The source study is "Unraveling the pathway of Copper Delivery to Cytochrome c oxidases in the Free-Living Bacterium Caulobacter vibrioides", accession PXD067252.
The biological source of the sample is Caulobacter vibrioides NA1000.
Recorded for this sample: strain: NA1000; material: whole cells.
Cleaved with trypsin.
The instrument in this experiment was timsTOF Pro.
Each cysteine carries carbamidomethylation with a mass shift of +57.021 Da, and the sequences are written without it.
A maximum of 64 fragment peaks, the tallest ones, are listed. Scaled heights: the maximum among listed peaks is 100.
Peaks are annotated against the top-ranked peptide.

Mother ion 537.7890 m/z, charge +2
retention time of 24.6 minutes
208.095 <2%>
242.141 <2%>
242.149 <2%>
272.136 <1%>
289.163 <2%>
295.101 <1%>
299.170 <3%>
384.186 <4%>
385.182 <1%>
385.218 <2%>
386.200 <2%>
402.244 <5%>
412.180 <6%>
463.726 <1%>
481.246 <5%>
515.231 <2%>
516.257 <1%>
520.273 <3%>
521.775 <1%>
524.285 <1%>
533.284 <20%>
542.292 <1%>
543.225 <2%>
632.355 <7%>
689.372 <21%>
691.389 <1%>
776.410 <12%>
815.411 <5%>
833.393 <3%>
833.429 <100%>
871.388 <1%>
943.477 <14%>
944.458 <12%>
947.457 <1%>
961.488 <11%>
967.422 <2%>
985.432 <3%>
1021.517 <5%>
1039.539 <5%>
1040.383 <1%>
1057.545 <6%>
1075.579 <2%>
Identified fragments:
833.429,y8
689.372,y6
533.284,y4
943.477,y9-H2O
776.410,y7
944.458,y9-NH3
961.488,y9
632.355,y5
481.246,y9^2
815.411,y8-H2O
402.244,y3
299.170,b3
242.149,b2
385.218,y3-NH3
289.163,y2
386.200,b4
516.257,y4-NH3
272.136,y2-NH3
542.292,b6
524.285,b6-H2O
Call: LQGSGVMLNR
ID confidence: confident
Close rivals: none close
Modifications: none
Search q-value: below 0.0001
Protein: LPS-assembly protein LptD (lptD, A0A0H3CA88)
Precursor neutral mass: 1073.563 Da